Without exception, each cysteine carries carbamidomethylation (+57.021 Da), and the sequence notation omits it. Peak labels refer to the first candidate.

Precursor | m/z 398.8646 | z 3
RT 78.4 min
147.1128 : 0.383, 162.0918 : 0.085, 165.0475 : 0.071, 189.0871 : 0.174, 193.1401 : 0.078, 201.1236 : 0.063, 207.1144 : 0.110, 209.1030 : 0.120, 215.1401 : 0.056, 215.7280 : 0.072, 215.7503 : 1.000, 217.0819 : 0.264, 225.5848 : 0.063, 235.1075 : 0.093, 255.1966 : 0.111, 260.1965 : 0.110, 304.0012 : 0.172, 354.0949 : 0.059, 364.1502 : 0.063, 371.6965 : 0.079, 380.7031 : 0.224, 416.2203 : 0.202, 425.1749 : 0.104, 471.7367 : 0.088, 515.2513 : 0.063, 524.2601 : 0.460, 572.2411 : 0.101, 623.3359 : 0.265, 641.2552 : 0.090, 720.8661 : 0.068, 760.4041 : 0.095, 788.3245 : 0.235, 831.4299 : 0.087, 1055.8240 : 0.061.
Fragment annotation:
y1	147.1128
internal SE-CO	189.0871
a2	207.1144
internal AH	209.1030
internal SE	217.0819
b2	235.1075
y2	260.1965
b3	364.1502
y6-H2O++	371.6965
y6++	380.7031
y7++	416.2203
internal SEAH	425.1749
y8-H2O++	471.7367
y9-H2O++	515.2513
y9++	524.2601
b5	572.2411
y5	623.3359
y6	760.4041
b7	788.3245
y7	831.4299
Top hit: FSEAHSEFLK
Conf.: 0.99
Modifications: none
Molecular formula: C55H79N13O17
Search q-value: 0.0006
Protein: Protein disulfide-isomerase A3 (PDIA3, P38657)
Species: Bos taurus
Peptide ends: one end was not made by the enzyme
Stretches of unproven order: S6-E7

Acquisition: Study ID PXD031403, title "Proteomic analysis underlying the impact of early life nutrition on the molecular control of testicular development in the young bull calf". Species sampled: Bos taurus. The sample: material: testes parenchyma. The sample was digested using trypsin. Data were collected with HCD fragmentation on Q Exactive.